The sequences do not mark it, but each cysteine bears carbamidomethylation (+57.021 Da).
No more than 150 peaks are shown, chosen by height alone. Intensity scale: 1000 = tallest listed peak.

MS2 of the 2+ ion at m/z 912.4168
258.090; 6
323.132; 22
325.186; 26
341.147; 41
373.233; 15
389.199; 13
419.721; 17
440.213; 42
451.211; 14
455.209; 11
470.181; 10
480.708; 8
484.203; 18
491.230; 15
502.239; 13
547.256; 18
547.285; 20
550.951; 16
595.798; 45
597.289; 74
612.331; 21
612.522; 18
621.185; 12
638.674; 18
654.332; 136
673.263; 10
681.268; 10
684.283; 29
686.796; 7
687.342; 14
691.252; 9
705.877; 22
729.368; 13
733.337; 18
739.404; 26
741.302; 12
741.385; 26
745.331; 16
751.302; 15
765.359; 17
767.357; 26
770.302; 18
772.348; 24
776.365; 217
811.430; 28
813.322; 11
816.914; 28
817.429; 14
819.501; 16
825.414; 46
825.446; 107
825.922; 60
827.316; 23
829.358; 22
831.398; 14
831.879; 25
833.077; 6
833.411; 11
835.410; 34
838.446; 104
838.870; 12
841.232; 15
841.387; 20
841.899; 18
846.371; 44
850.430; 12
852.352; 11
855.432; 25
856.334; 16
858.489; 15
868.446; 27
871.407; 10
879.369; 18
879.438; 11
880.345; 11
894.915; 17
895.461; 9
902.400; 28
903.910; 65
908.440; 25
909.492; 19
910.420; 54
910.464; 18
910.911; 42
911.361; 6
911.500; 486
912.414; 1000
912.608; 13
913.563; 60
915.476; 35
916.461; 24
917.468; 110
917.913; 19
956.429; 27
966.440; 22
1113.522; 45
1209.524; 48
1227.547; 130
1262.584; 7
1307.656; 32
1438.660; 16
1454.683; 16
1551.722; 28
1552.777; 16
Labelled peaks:
- 323.132: int. EPN-H2O
- 325.186: int. PNL
- 341.147: int. EPN
- 440.213: int. PNLD
- 484.203: b4
- 597.289: b5
- 684.283: int. PNLDED
- 767.357: y14-H2O 2+
- 776.365: y14 2+
- 811.430: y7
- 831.879: y15-H2O 2+
- 850.430: y8-H2O
- 868.446: y8
- 903.910: precursor-NH3 2+
- 912.414: precursor 2+
- 966.440: y9-NH3
- 1209.524: y11-H2O
- 1227.547: y11
- 1454.683: y13
- 1551.722: y14
Matches:
1. [Acetyl]-TEPNLDEDGSKSSFQK, 0.90
PTMs: acetylation on the N-terminus | Formula: C76H118N20O32 | Cleavages seen: 6 of 15 | Neutral mass: 1822.819 Da | Order not shown by the fragments: T1-E2, D6-D8, S10-K16

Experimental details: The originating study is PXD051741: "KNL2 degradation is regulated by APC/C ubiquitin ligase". The origin of the sample is Arabidopsis thaliana. The sample: extract: IgG bead affinity purification, in-gel tryptic digest. Digestion: trypsin. MS/MS acquired on maXis.